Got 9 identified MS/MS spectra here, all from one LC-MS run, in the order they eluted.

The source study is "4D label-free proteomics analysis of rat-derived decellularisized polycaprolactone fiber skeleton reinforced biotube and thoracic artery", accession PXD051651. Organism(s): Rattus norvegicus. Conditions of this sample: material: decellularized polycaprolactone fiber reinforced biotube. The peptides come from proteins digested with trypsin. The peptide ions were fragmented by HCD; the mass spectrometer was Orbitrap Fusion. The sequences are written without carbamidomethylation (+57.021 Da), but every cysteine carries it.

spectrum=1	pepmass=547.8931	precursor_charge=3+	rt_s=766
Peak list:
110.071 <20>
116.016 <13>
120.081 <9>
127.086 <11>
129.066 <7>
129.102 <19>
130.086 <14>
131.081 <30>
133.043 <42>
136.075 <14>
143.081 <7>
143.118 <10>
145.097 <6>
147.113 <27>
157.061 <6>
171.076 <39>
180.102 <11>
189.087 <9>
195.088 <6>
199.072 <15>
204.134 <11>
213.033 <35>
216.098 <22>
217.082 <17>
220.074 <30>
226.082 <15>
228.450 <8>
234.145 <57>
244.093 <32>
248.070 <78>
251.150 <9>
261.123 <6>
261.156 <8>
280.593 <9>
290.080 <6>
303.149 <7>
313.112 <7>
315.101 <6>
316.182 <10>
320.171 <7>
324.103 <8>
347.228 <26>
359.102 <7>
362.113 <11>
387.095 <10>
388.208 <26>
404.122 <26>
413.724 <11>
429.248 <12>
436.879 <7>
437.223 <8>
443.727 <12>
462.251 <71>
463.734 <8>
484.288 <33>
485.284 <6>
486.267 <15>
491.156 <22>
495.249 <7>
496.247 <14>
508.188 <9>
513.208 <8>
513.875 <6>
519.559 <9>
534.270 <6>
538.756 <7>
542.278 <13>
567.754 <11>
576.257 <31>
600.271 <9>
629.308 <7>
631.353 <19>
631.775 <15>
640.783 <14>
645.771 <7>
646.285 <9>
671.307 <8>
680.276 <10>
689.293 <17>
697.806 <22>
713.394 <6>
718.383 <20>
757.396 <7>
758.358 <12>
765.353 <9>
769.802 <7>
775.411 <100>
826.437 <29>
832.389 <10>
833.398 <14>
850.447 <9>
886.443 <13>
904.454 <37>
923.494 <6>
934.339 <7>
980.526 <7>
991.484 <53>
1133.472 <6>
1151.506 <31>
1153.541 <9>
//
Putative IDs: {"SCNECSEGSFHLSK": 0.99}
Peak labels: 110.071 (imm(H)), 120.081 (imm(F)), 129.102 (y_1-H2O), 130.086 (y_1-NH3), 133.043 (imm(C(cam))), 147.113 (y_1), 189.087 (SE-CO internal), 199.072 (SE-H2O internal), 216.098 (NE-CO internal), 217.082 (SE internal), 220.074 (a_2), 226.082 (NE-H2O internal), 234.145 (y_2), 244.093 (NE internal), 248.070 (b_2), 251.150 (HL internal), 290.080 (EC internal), 316.182 (y_5(2+)), 347.228 (y_3), 362.113 (b_3), 388.208 (y_7(2+)), 404.122 (CNE internal), 443.727 (y_8-H2O(2+)), 484.288 (y_4), 491.156 (b_4), 496.247 (y_9(2+)), 567.754 (y_10-NH3(2+)), 576.257 (y_10(2+)), 631.353 (y_5), 631.775 (y_11-H2O(2+)), 640.783 (y_11(2+)), 689.293 (y_12-NH3(2+)), 697.806 (y_12(2+)), 718.383 (y_6), 757.396 (y_7-H2O), 775.411 (y_7), 886.443 (y_8-H2O), 904.454 (y_8), 991.484 (y_9), 1151.506 (y_10)

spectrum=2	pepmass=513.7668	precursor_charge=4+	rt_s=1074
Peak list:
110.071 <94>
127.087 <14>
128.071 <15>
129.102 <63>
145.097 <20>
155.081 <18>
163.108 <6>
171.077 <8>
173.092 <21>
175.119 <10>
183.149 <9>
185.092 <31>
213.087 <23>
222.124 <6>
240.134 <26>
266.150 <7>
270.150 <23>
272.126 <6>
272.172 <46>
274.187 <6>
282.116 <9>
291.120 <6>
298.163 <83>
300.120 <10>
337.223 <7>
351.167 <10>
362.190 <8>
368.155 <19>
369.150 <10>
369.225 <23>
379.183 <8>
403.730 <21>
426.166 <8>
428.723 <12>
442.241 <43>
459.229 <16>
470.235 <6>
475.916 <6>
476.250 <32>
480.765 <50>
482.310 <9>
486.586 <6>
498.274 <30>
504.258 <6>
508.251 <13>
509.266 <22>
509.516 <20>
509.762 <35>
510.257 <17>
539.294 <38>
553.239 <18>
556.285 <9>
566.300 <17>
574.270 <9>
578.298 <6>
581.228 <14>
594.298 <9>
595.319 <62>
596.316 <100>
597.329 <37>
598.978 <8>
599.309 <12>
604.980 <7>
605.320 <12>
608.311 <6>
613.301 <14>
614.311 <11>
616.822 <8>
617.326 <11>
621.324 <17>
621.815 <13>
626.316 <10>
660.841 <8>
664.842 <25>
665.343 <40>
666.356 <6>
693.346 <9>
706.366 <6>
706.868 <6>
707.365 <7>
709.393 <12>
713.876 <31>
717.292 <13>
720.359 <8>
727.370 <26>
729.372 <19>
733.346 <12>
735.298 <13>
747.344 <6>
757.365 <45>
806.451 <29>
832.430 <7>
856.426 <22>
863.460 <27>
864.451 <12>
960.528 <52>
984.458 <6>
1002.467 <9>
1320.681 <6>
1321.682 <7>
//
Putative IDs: {"[Gln->pyro-Glu]-QKEEKPPTLTGQHPPEPR": 0.99}
Peak labels: 110.071 (imm(H)), 175.119 (y_1), 185.092 (b_3(2+)), 222.124 (b_2-H2O), 240.134 (b_2), 272.172 (y_2), 298.163 (y_5(2+)), 351.167 (b_3-H2O), 362.190 (b_6(2+)), 459.229 (y_8(2+)), 476.250 (y_13(3+)), 486.586 (b_13(3+)), 498.274 (y_4), 509.266 (p-H2O(4+)), 509.516 (p-NH3(4+)), 509.762 (y_9(2+)), 566.300 (y_10(2+)), 578.298 (y_5-NH3), 594.298 (b_16(3+)), 595.319 (y_5), 604.980 (y_16(3+)), 608.311 (b_5-H2O), 616.822 (y_11(2+)), 617.326 (y_11(2+) 13C), 626.316 (b_5), 660.841 (b_12(2+)), 665.343 (y_12(2+)), 713.876 (y_13(2+)), 720.359 (b_13-H2O(2+)), 729.372 (b_13(2+)), 1320.681 (b_12), 1321.682 (b_12 13C)

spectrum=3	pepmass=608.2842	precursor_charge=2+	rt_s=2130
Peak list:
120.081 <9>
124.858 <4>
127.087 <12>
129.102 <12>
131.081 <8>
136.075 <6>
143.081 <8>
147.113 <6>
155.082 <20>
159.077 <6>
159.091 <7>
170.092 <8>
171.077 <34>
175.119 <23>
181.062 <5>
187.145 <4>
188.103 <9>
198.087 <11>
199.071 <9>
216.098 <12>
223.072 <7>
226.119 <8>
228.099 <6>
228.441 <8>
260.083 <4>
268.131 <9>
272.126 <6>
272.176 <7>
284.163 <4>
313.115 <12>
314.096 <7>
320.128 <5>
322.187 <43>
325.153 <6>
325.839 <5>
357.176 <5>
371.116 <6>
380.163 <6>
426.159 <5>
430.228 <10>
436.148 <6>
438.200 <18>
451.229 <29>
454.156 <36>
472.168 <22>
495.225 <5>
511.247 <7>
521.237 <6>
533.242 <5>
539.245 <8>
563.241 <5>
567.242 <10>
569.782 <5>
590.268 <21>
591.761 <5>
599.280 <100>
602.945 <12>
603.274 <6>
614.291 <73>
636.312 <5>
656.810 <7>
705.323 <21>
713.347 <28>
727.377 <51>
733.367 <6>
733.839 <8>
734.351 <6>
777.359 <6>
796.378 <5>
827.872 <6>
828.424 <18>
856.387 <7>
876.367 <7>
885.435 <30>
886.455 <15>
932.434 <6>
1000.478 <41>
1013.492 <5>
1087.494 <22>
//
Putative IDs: {"QSDGTLYEFR": 0.99}
Peak labels: 120.081 (imm(F)), 131.081 (GT-CO internal), 136.075 (imm(Y)), 159.077 (GT internal), 175.119 (y_1), 188.103 (a_2), 198.087 (b_2-H2O), 199.071 (b_2-NH3), 216.098 (b_2), 313.115 (b_3-H2O), 314.096 (b_3-NH3), 322.187 (y_2), 371.116 (b_4-NH3), 451.229 (y_3), 472.168 (b_5-NH3), 599.280 (p-H2O(2+)), 614.291 (y_4), 727.377 (y_5), 828.424 (y_6), 876.367 (b_8-H2O), 885.435 (y_7), 1000.478 (y_8), 1087.494 (y_9)

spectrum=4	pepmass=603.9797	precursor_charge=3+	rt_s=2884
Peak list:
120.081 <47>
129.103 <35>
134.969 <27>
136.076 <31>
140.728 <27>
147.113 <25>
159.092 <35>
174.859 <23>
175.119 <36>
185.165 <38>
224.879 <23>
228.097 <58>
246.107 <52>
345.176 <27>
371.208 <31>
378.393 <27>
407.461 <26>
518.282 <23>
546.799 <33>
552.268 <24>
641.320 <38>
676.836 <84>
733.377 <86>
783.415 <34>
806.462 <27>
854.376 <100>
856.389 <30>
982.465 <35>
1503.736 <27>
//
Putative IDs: {"SSAVLAWLKPEHDGGSR": 0.90}
Peak labels: 159.092 (imm(W)), 175.119 (y_1), 228.097 (b_3-H2O), 246.107 (b_3), 345.176 (b_4), 371.208 (LAW internal), 641.320 (y_11(2+)), 676.836 (y_12(2+)), 733.377 (y_13(2+)), 854.376 (y_8), 982.465 (y_9)

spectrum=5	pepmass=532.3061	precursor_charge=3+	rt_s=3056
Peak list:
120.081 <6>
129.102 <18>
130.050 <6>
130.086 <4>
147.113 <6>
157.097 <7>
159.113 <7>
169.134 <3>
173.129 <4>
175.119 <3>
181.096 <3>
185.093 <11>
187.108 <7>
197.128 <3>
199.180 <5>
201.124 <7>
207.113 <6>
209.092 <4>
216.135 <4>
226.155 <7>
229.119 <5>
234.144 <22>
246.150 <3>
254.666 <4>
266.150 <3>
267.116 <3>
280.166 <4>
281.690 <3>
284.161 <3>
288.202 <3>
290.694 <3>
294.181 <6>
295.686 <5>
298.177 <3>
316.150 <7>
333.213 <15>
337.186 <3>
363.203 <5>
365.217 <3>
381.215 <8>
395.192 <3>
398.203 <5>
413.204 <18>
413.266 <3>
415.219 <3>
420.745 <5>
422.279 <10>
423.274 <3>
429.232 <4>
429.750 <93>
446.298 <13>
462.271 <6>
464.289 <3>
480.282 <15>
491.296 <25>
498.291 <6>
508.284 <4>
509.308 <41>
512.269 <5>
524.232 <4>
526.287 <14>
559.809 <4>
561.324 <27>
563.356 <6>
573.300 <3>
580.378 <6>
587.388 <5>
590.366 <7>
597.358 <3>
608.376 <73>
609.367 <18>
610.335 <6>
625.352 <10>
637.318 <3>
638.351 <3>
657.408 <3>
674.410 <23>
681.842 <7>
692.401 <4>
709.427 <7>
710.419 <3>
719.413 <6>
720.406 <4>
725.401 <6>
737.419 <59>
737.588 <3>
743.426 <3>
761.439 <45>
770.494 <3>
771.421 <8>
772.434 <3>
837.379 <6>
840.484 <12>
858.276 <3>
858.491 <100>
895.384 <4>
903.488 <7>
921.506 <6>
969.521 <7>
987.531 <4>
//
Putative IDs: {"KPPVSVEPSLDIVSK": 0.99}
Peak labels: 129.102 (y_1-H2O), 130.086 (y_1-NH3), 147.113 (y_1), 157.097 (PS-CO internal), 159.113 (VS-CO internal), 169.134 (PV-CO internal), 173.129 (SL-CO internal), 185.093 (PS internal), 187.108 (VS internal), 197.128 (PV internal), 201.124 (SL internal), 216.135 (y_2-H2O), 226.155 (b_2), 229.119 (VE internal), 234.144 (y_2), 246.150 (b_5-H2O(2+)), 266.150 (PVS-H2O internal), 280.166 (PSL-H2O internal), 284.161 (PVS internal), 294.181 (PPV internal), 295.686 (b_6-H2O(2+)), 298.177 (PSL internal), 316.150 (SVE internal), 333.213 (y_3), 381.215 (PPVS internal), 413.204 (SVEP internal), 415.219 (VSVE internal), 420.745 (y_8-H2O(2+)), 422.279 (b_4), 429.232 (SLDI internal), 429.750 (y_8(2+)), 446.298 (y_4), 480.282 (PPVSV internal), 491.296 (b_5-H2O), 509.308 (b_5), 512.269 (PVSVE internal), 526.287 (PSLDI internal), 561.324 (y_5), 580.378 (a_6), 590.366 (b_6-H2O), 608.376 (b_6), 625.352 (PSLDIV internal), 674.410 (y_6), 709.427 (a_7), 719.413 (b_7-H2O), 725.401 (y_14-NH3(2+)), 737.419 (b_7), 743.426 (y_7-H2O), 761.439 (y_7), 840.484 (y_8-H2O), 858.491 (y_8), 903.488 (b_9-H2O), 921.506 (b_9), 969.521 (y_9-H2O), 987.531 (y_9)

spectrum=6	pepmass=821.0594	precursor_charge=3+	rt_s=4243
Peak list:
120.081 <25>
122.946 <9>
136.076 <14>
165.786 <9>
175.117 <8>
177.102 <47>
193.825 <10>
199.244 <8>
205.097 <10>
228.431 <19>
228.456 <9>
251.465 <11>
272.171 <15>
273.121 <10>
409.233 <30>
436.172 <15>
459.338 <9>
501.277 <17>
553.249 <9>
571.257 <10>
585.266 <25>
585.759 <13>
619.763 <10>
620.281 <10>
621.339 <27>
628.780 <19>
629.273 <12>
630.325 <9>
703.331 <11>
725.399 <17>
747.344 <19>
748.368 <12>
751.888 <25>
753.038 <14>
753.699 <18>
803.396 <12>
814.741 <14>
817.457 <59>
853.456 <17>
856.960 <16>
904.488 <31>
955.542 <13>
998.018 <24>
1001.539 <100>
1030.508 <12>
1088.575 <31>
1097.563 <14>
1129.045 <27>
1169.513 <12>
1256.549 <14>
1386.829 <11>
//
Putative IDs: {"GFPCSLEHM[Oxidation]LGQSPSPVSYVPR": 0.90}
Peak labels: 120.081 (imm(F)), 136.076 (imm(Y)), 175.117 (y_1), 177.102 (a_2), 205.097 (b_2), 272.171 (y_2), 273.121 (GQS internal), 409.233 (y_7(2+)), 501.277 (y_9(2+)), 585.759 (b_10-H2O(2+)), 621.339 (y_5), 817.457 (y_7), 904.488 (y_8), 1001.539 (y_9), 1088.575 (y_10), 1129.045 (y_20(2+))

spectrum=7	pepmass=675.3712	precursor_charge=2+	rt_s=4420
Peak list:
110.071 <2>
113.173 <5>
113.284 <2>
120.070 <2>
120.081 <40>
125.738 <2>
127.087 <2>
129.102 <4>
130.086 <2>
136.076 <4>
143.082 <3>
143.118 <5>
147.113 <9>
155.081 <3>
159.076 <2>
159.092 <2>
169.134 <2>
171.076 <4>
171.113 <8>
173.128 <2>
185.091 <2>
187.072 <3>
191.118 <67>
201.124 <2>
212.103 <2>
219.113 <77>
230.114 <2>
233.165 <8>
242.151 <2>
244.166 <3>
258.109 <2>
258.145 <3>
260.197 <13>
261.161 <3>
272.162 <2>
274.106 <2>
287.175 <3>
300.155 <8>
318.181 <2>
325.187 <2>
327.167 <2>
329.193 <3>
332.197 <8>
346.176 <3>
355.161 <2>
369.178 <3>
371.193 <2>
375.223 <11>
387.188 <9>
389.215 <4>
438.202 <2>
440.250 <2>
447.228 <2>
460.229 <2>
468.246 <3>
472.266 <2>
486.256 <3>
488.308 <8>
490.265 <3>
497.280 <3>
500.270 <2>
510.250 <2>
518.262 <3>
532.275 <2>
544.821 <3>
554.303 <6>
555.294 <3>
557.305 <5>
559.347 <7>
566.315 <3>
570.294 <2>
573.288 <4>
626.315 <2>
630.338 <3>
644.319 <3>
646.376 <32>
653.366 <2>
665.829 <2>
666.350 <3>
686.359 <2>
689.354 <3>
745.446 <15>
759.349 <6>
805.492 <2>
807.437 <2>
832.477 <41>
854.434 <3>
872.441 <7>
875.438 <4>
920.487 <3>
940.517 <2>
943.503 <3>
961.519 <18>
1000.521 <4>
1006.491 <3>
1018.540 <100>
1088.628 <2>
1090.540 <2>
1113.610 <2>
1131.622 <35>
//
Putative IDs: {"AFLGESVSALDIK": 0.99}
Peak labels: 120.081 (imm(F)), 129.102 (y_1-H2O), 130.086 (y_1-NH3), 143.118 (LG-CO internal), 147.113 (y_1), 159.076 (SA internal), 171.113 (LG internal), 187.072 (GE internal), 191.118 (a_2), 219.113 (b_2), 233.165 (FL-CO internal), 258.145 (VSA internal), 260.197 (y_2), 261.161 (FL internal), 272.162 (SAL internal), 300.155 (LGE internal), 318.181 (FLG internal), 332.197 (b_3), 375.223 (y_3), 387.188 (LGES internal), 389.215 (b_4), 488.308 (y_4), 490.265 (a_5), 518.262 (b_5), 557.305 (y_11-H2O(2+)), 559.347 (y_5), 566.315 (y_11(2+)), 646.376 (y_6), 745.446 (y_7), 832.477 (y_8), 943.503 (y_9-H2O), 961.519 (y_9), 1000.521 (y_10-H2O), 1018.540 (y_10), 1090.540 (b_11), 1113.610 (y_11-H2O), 1131.622 (y_11)

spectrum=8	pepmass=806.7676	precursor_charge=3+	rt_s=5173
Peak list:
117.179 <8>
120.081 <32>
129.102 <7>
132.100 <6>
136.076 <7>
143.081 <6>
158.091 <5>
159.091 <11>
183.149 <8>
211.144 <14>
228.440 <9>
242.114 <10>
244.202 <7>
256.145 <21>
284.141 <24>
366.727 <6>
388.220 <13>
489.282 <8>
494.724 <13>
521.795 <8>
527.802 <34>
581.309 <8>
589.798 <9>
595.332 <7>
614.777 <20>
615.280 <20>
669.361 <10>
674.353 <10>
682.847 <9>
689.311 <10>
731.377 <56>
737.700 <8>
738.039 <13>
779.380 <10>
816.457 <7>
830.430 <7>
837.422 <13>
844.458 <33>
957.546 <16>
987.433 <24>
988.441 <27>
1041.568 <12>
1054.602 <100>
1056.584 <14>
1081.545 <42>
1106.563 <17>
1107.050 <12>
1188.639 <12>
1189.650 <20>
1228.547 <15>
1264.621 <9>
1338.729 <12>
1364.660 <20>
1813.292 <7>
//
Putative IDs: {"KPWSSPPGPFPWPLIGNAASVGR": 0.90}
Peak labels: 120.081 (imm(F)), 143.081 (AA internal), 158.091 (y_1-NH3), 159.091 (imm(W)), 183.149 (PL-CO internal), 211.144 (PL internal), 256.145 (PW-CO internal), 284.141 (PW internal), 489.282 (y_5), 527.802 (y_11(2+)), 589.798 (b_11(2+)), 669.361 (y_13(2+)), 674.353 (y_7), 682.847 (b_12(2+)), 731.377 (y_8), 837.422 (b_8), 844.458 (y_9), 957.546 (y_10), 1054.602 (y_11), 1081.545 (b_10), 1364.660 (b_12)

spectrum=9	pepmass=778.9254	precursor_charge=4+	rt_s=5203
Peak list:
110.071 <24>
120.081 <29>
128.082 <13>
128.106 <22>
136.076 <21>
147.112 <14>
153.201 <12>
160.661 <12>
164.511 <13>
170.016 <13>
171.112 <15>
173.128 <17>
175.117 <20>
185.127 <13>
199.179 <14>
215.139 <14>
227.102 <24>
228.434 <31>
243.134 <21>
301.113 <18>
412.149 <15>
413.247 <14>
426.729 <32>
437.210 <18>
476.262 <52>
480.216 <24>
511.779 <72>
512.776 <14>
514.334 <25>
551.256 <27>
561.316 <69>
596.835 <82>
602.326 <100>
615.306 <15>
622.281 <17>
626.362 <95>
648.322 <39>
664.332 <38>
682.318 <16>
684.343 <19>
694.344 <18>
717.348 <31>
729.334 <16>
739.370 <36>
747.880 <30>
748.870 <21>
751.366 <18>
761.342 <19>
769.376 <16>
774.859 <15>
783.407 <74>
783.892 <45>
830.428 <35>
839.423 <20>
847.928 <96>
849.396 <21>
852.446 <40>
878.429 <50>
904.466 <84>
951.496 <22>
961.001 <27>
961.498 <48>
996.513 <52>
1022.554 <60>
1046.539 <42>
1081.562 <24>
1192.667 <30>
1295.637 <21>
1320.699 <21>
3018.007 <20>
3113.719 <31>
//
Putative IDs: {"RDLLQPEVAVALLEAQAGTGHIIDPATSAR": 0.90}
Peak labels: 110.071 (imm(H)), 171.112 (VA internal), 175.117 (y_1), 185.127 (AL internal), 227.102 (PE internal), 426.729 (b_7(2+)), 476.262 (b_8(2+)), 511.779 (b_9(2+)), 561.316 (b_10(2+)), 596.835 (b_11(2+)), 602.326 (y_6), 626.362 (b_5), 648.322 (y_13(2+)), 717.348 (y_7), 739.370 (y_15-NH3(2+)), 747.880 (y_15(2+)), 783.407 (y_16(2+)), 830.428 (y_8), 839.423 (y_17-NH3(2+)), 847.928 (y_17(2+)), 852.446 (b_7), 904.466 (y_18(2+)), 961.001 (y_19(2+)), 961.498 (y_19(2+) 13C), 996.513 (y_20(2+)), 1022.554 (b_9), 1081.562 (y_22(2+)), 1192.667 (b_11), 1295.637 (y_13)